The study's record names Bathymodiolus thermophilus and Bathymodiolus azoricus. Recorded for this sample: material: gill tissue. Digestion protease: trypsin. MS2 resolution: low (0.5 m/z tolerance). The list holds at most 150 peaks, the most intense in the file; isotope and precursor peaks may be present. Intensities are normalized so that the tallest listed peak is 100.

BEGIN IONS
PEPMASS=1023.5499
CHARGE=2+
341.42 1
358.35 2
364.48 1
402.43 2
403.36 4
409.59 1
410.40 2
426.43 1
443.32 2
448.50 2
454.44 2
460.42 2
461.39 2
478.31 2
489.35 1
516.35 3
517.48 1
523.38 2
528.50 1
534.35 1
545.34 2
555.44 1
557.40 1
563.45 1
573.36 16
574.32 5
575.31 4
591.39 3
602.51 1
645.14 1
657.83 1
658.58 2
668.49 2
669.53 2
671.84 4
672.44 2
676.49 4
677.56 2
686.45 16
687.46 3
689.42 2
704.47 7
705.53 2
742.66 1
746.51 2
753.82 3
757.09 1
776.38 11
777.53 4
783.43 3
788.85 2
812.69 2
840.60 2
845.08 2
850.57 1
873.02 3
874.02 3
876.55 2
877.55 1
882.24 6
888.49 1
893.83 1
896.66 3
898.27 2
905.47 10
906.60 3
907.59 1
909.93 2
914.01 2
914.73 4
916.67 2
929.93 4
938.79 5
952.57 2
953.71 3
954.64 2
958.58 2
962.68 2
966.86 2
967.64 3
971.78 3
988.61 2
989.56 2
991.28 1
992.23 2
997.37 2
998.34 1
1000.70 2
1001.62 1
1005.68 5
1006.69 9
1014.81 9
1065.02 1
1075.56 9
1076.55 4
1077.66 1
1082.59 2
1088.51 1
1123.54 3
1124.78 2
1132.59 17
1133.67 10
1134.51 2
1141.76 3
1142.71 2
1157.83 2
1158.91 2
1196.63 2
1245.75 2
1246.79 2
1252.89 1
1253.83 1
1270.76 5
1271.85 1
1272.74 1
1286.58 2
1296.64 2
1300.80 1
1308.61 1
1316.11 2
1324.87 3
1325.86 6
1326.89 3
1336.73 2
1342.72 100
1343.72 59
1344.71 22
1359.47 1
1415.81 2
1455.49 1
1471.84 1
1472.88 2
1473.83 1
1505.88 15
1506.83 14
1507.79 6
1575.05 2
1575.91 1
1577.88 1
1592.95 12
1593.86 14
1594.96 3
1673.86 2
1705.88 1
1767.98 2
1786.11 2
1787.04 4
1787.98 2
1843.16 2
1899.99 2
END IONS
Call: IGLGLSYPLGGIESNSNINK
Confidence in the match: confident, 99%
Other possibilities: none
Theoretical neutral mass: 2045.0793 Da
Explained intensity: 55%
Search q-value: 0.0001
Precursor neutral mass: 2045.085 Da
Order not fixed by the main ion series: I1-L5, P8-L9, G11-I12, S14-N15, S16-I18, N19-K20
Annotation: 575.31 y5, 776.38 y7, 905.47 y8, 1075.56 y10, 1132.59 y11, 1342.72 y13, 1505.88 y14, 1592.95 y15, 704.47 b7, 1141.76 b12, 1270.76 b13, 1786.11 b18, 1324.87 y13-H2O, 686.45 b7-H2O, 783.43 b8-H2O, 896.66 b9-H2O, 953.71 b10-H2O, 1767.98 b18-H2O, 676.49 a7, 1014.81 p-H2O^2+, 705.53 b7 13C, 777.53 y7 13C, 906.60 y8 13C, 954.64 b10-H2O 13C, 1076.55 y10 13C, 1133.67 y11 13C, 1142.71 b12 13C, 1271.85 b13 13C, 1343.72 y13 13C, 1506.83 y14 13C, 1593.86 y15 13C